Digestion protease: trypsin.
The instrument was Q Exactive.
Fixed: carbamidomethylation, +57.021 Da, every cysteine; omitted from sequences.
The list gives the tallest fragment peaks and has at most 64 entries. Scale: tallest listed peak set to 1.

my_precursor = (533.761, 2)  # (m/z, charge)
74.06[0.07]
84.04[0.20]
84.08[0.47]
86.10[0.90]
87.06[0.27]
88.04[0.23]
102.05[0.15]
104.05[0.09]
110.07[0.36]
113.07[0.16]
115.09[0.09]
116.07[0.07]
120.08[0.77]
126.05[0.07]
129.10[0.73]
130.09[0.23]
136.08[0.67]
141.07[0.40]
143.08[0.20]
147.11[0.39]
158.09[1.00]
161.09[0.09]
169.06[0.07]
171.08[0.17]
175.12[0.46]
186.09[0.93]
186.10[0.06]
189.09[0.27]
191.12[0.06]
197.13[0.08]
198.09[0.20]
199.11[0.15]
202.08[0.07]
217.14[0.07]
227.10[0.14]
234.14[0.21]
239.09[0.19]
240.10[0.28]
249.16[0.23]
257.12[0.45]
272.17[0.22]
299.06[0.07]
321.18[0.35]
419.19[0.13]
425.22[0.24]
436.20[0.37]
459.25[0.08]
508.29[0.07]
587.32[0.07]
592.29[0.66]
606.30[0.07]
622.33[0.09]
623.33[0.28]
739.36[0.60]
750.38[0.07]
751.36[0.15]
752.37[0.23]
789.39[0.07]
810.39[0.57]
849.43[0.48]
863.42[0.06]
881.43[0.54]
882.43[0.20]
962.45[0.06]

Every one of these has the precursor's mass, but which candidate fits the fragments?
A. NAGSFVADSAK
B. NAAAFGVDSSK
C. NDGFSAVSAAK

Option B. Matches among the b and y ions: 3 for A, 10 for B and 1 for C.

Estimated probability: 99%
Assigned peaks: 147.11 = y1 | 234.14 = y2 | 321.18 = y3 | 436.20 = y4 | 592.29 = y6 | 739.36 = y7 | 810.39 = y8 | 881.43 = y9 | 186.09 = b2 | 257.12 = b3 | 129.10 = y1-H2O | 130.09 = y1-NH3 | 863.42 = y9-H2O | 169.06 = b2-NH3 | 240.10 = b3-NH3 | 87.06 = a1 | 158.09 = a2 | 115.09 = AA-CO internal | 143.08 = AA internal | 419.19 = FGVD internal | 84.08 = immonium K-NH3 | 88.04 = immonium D | 120.08 = immonium F